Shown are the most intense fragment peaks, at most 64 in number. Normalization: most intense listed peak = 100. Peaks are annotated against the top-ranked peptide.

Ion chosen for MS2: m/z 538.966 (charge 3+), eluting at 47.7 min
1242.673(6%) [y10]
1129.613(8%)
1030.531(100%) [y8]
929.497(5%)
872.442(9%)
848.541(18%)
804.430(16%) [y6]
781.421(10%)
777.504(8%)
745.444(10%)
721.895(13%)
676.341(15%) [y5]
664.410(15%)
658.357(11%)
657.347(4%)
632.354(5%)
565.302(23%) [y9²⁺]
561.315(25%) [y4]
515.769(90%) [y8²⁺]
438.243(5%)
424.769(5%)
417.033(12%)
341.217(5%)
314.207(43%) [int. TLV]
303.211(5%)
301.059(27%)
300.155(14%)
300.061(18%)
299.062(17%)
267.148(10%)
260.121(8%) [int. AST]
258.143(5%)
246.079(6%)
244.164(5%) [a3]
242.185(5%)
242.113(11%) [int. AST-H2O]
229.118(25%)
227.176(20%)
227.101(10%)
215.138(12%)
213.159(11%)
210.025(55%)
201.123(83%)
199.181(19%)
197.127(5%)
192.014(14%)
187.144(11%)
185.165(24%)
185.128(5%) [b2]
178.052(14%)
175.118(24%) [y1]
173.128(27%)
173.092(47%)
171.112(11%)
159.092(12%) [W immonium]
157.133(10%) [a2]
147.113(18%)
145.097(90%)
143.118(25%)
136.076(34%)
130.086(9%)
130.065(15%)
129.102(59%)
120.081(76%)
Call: IASTLVPEKDWSIR
Probability correct: 0.99
Mods: none
Bond coverage: 8 of 13
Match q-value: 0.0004
Residues whose order the peaks leave open: I1-A2, S3-T4, P7-E8, W11-I13

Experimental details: Protease used: trypsin. Data were collected on Q Exactive HF.